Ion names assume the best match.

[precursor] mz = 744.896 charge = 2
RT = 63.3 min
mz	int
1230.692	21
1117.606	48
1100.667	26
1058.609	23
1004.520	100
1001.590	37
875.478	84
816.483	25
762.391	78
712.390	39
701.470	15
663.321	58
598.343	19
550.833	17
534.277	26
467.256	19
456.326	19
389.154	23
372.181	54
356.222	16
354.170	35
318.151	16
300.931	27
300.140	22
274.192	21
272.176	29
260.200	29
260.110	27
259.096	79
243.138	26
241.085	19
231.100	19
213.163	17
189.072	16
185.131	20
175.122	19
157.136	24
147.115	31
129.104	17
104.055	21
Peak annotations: 175.12 y1 +R, 274.19 y2 +V, 534.28 y4 +ME, 663.32 y5 +E, 762.39 y6 +V, 875.48 y7 +L, 1004.52 y8 +E, 1117.61 y9 +I, 1230.69 y10 +L, 259.10 b2 +EE, 372.18 b3 +L, 241.09 b2-H2O, 354.17 b3-H2O, 467.26 b4-H2O, 231.10 a2, 213.16 int(LV), 243.14 int(EL), 356.22 int(ELI), 104.06 Imm-M
Sequence: EELIELVEMEVR - 0.50 or EELLELVEMEVR - 0.50
Neutral mass: 1487.777 Da

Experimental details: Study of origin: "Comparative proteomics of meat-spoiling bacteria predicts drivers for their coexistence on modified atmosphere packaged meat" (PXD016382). The sample: material: bacterial cells; medium: meat simulation medium; time: exponential growth phase. Protease: trypsin. For these measurements the instrument was Q Exactive HF-X and fragmentation was done by HCD.